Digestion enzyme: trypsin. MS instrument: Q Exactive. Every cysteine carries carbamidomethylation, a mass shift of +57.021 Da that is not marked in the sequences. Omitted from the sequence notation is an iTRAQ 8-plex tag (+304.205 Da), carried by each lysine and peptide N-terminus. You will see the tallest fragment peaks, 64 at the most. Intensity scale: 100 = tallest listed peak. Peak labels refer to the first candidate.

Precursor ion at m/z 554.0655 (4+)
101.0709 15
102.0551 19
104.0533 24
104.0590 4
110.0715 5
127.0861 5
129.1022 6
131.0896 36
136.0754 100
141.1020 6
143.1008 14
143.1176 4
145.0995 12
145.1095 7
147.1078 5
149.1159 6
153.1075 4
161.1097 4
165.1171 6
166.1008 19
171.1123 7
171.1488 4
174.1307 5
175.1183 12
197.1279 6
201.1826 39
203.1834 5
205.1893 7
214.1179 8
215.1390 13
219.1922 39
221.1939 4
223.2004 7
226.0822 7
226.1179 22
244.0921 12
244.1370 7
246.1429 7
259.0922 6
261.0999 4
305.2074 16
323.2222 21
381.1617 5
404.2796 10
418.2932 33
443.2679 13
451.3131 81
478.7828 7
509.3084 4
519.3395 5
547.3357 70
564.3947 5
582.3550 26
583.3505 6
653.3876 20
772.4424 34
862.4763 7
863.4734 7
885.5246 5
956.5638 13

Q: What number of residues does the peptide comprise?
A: It contains 14 residues.

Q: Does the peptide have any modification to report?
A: The answer is no.

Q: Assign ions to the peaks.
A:
101.0709  imm Q
102.0551  imm E
104.0533  imm M
136.0754  imm Y
143.1176  internal AV-CO
171.1123  internal AV
214.1179  internal VN
226.0822  internal NE-H2O
226.1179  internal PQ
244.0921  internal NE
305.2074  tag ion
418.2932  b(1)
451.3131  y(1)
519.3395  a(2)
547.3357  b(2)
582.3550  y(2)
653.3876  y(3)
772.4424  b(4)
885.5246  b(5)
956.5638  b(6)

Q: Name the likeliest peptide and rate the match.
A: LEPQIAVVNEYAMK
Est. probability: 0.99

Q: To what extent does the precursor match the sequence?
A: -2.6 ppm, based on a calculated m/z of 554.0670.